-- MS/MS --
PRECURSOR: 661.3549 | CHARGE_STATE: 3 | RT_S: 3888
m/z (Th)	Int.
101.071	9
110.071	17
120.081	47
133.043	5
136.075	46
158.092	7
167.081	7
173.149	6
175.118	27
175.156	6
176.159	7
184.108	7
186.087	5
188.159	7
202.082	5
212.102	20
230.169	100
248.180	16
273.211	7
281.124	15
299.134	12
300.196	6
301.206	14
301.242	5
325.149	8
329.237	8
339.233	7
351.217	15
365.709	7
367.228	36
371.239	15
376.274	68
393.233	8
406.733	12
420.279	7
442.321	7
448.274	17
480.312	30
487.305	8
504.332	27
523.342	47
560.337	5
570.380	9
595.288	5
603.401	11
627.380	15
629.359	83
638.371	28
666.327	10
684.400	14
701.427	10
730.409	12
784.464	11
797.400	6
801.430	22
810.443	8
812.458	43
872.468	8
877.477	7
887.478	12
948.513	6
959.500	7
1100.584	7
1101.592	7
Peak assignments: 376.27: y1 +K[TMT6plex]; 523.34: y2 +F; 638.37: y3 +D; 801.43: y4 +Y; 872.47: y5 +A; 959.50: y6 +S; 367.23: b1 +[TMT6plex]-H; 480.31: b2 +L; 627.38: b3 +F; 684.40: b4 +G; 812.46: b5 +Q; 406.73: b5²⁺; 339.23: a1; 784.46: a5; 158.09: internal GQ-CO; 184.11: internal PN-CO; 186.09: internal GQ; 202.08: internal NS; 212.10: internal PN; 281.12: internal PNS-H2O; 299.13: internal PNS; 101.07: imm. Q; 110.07: imm. H; 120.08: imm. F; 136.08: imm. Y; 230.17: intact tag
Likeliest peptide: [TMT6plex]-HLFGQPNSAYDFK[TMT6plex] (confidence 0.99)
Molecular formula: C87[13C]8H138N20[15N]2O24
Calculated mass: 1981.0463 Da
Precursor error: -1.7 ppm
Intensity explained: 59%
Cleavages seen: 11 of 12
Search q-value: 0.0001
From protein: Structural maintenance of chromosomes protein 2 (Smc2, Q8CG48)
Residues: 946-958
Species: Mus musculus
Residues whose order the peaks leave open: P6-N7

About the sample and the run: The sample was taken from Mus musculus. Sample details: material: CD4+ T cell blasts; extract: streptavidin affinity purification; mixed: p110δ-AviTag vs control pull-down, unstimulated vs TCR-stimulated. Enzymatic digestion was performed using trypsin. Measured on Q Exactive Plus (HCD).